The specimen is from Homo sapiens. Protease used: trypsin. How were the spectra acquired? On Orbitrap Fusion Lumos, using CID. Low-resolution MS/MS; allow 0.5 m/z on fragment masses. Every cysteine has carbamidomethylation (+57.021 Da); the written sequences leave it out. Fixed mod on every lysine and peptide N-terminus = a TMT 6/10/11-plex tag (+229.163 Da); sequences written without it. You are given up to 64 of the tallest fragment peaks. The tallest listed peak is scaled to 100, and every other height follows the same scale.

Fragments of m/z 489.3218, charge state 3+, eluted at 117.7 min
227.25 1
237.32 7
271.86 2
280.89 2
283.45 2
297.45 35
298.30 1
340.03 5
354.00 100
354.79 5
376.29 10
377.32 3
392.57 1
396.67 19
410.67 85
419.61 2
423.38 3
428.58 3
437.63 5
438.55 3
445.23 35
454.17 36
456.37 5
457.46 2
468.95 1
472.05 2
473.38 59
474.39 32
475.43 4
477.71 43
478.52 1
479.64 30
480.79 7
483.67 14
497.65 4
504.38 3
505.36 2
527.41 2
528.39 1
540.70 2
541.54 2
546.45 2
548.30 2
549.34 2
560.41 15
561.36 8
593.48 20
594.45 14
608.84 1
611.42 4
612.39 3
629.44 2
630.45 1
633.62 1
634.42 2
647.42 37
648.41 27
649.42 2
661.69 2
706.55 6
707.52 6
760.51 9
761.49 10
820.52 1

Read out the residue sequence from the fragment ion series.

Neutral mass 1464.944 Da (precursor m/z 489.3218, 3+).

Start at 19.018 (water plus a proton) and follow the y series from the C-terminus:
y1 376.29: +357.27 = K(+229.16)
y2 473.38: +97.09 = P
y3 560.41: +87.03 = S
y4 647.42: +87.01 = S
y5 760.51: +113.09 = L/I
Interval from the last y ion to the full peptide (MH+): 705.44 = an unresolved gap

b series from the N-terminal end, starting value H+ (1.007):
b(n) 593.48: +592.47 = an unresolved gap
b(n) 706.55: +113.07 = L/I

Together the steps give {592.47}LLSSPK, with each open stretch written as its mass. Leu and Ile weigh the same, so both are written L.

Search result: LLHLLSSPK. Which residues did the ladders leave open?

- [TMT6plex]-LLH: calculated 592.390, observed 592.47
Peptide mass: 1464.943 Da (calculated).

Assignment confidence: 99%
Fragment ions: y2 2+ = 237.32 | b3 2+ = 297.45 | b4 2+ = 354.00 | y1 = 376.29 | y1 isotope = 377.32 | b5 2+ = 410.67 | b6 2+ = 454.17 | y2 = 473.38 | precursor-H2O 3+ = 483.67 | y3 = 560.41 | b3 = 593.48 | y4-H2O = 629.44 | y4 = 647.42 | b4 = 706.55 | y5 = 760.51